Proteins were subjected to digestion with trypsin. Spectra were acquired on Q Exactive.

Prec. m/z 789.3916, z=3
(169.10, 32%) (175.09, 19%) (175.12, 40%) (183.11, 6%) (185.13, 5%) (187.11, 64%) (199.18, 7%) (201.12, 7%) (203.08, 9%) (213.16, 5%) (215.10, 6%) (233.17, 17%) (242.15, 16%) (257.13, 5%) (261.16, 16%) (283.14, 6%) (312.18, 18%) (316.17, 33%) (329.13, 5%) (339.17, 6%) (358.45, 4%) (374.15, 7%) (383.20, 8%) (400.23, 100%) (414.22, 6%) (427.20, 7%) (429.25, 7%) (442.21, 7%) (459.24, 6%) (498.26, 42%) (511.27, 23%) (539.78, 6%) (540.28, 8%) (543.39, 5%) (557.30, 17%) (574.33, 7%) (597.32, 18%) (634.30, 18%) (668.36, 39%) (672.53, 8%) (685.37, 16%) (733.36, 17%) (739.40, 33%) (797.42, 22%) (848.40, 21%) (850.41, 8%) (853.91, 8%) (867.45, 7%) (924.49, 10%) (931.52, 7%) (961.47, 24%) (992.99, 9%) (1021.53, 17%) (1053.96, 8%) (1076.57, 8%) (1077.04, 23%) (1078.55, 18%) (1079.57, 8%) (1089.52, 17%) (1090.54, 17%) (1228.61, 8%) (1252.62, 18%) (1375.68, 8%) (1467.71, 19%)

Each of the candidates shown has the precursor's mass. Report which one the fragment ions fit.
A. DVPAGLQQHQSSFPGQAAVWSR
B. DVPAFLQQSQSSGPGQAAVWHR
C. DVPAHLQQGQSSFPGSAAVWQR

Result: B, DVPAFLQQSQSSGPGQAAVWHR.

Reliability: secure, 99%
Fragment assignments:
| m/z | ion |
|---|---|
| 175.12 | y1 +R |
| 312.18 | y2 +H |
| 498.26 | y3 +W |
| 597.32 | y4 +V |
| 668.36 | y5 +A |
| 739.40 | y6 +A |
| 867.45 | y7 +Q |
| 924.49 | y8 +G |
| 1021.53 | y9 +P |
| 511.27 | y9++ |
| 1078.55 | y10 +G |
| 539.78 | y10++ |
| 1252.62 | y12 +SS |
| 1467.71 | y14 +SQ |
| 215.10 | b2 +DV |
| 853.91 | y16-NH3++ |
| 187.11 | a2 |
| 242.15 | internal AAV |
| 257.13 | internal GQA |
| 316.17 | internal PAF |
| 429.25 | internal PAFL |
| 685.37 | internal PAFLQQ |
| 540.28 | y10++ M+1 |